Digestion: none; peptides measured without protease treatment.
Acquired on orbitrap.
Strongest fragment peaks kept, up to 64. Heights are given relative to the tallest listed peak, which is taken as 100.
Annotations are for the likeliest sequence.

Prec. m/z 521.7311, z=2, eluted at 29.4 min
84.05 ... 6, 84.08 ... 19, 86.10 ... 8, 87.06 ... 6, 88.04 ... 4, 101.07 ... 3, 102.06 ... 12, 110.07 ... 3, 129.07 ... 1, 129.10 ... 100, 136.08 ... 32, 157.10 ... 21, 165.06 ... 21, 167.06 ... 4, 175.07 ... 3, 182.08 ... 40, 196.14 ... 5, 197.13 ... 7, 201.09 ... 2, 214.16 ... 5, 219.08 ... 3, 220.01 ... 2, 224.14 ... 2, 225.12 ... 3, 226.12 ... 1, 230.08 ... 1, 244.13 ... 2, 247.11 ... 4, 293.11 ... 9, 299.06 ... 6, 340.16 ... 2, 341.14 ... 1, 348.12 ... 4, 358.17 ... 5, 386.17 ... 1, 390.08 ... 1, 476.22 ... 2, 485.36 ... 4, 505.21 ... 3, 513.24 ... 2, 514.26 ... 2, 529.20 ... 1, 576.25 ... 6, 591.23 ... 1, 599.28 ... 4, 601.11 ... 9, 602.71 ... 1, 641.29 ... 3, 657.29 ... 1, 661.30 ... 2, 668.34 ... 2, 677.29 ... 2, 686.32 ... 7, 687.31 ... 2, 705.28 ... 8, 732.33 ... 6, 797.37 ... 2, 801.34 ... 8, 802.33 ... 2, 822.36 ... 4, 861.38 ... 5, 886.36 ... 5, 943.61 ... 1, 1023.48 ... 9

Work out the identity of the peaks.
129.10 -> a2; 182.08 -> y1; 136.08 -> immonium Y; 157.10 -> b2; 84.08 -> immonium K-NH3; 102.06 -> immonium E; 293.11 -> y2-H2O; 87.06 -> immonium N; 732.33 -> b7; 84.05 -> immonium E-H2O; 861.38 -> b8; 358.17 -> a4; 886.36 -> y7; 88.04 -> immonium D; 348.12 -> internal-M(+15.99)AE; 822.36 -> y7-CH4SO; 219.08 -> internal-M(+15.99)A; 505.21 -> internal-NDKM(+15.99); 797.37 -> b8-CH4SO; 201.09 -> internal-AE; 661.30 -> b6; 668.34 -> b7-CH4SO; 514.26 -> b5; 244.13 -> internal-DK; 476.22 -> internal-KM(+15.99)AE; 386.17 -> b4; 230.08 -> internal-ND; 657.29 -> y5; 529.20 -> y4

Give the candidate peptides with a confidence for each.
GVNDKM(+15.99)AEY (confidence 99%)

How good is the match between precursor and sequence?
The error is +3.8 ppm relative to the theoretical m/z of 521.7291.

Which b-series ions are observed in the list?
b2, b4, b5, b6, b7 and b8.

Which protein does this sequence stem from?
Golgi SNAP receptor complex member 1 (GOSR1, O95249), residues 83 to 91.